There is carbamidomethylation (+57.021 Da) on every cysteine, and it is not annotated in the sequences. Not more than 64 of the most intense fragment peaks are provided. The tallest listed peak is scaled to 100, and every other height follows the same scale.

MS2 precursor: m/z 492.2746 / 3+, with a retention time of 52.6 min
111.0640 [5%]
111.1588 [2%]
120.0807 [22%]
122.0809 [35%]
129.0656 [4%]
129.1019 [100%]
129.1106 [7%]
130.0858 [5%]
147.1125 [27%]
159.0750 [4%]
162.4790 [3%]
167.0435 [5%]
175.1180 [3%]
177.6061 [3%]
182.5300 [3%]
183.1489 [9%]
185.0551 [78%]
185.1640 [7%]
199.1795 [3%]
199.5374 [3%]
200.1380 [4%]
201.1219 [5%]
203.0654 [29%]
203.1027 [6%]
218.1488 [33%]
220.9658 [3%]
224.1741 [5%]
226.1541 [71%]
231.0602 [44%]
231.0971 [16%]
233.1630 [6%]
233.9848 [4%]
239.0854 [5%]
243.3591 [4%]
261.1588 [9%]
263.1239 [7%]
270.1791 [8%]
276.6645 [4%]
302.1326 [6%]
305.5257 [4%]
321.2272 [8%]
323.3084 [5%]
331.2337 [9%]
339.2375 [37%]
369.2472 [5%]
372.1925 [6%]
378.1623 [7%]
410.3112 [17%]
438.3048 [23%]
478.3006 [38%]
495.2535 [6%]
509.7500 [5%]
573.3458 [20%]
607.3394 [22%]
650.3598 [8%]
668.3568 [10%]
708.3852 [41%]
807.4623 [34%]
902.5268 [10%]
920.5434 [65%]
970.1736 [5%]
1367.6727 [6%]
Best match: DDVPKLVTEFLAK
Confidence in the match: 0.99
Chemical formula: C68H111N15O21
Calculated mass: 1473.8079 Da
Matched intensity: 72%
Cleavages seen: 10 of 12
Source protein: All-trans-retinol dehydrogenase [NAD(+)] ADH7 (ADH7, P40394)
Residues: 338-350
Order not shown by the fragments: P4-K5
Matched peaks:
147.1125: y1
218.1488: y2
331.2337: y3
478.3006: y4
607.3394: y5
708.3852: y6
807.4623: y7
920.5434: y8
573.3458: y10^2
231.0602: b2
668.3568: b6
129.1019: y1-H2O
130.0858: y1-NH3
200.1380: y2-H2O
201.1219: y2-NH3
902.5268: y8-H2O
650.3598: b6-H2O
203.0654: a2
302.1326: a3
203.1027: internal TE-CO
226.1541: internal PK
231.0971: internal TE
233.1630: internal FL-CO
261.1588: internal FL
339.2375: internal PKL
378.1623: internal TEF
438.3048: internal VPKL
120.0807: immonium F

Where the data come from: Organism of origin: Homo sapiens. Proteolytic enzyme: trypsin. The fragmentation method was HCD.